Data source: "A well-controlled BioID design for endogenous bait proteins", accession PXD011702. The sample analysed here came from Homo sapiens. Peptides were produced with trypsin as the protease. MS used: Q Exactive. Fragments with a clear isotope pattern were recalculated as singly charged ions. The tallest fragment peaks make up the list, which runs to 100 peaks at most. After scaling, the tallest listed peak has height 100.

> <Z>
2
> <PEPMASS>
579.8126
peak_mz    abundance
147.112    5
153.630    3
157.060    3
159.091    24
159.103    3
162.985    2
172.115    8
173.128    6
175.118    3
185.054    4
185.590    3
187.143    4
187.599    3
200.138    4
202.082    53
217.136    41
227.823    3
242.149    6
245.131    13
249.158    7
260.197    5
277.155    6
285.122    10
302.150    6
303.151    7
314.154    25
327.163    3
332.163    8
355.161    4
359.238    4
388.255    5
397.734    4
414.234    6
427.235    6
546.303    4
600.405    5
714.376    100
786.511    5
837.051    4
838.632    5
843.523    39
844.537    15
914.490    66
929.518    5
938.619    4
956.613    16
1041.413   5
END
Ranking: {"MLSLPEELAR": 0.99}
Modifications: none; Theoretical neutral mass: 1157.6114 Da; Error: -0.7 ppm; Taxon: Homo sapiens; Residues whose order the peaks leave open: M1-L2, P5-E7, L8-A9
Peak identities: y6 714.38, y8 914.49, a2 217.14, b3-H2O 314.15, b2 245.13, b3 332.16, y7++ 414.23, b4-H2O 427.24, y3 359.24, y1 175.12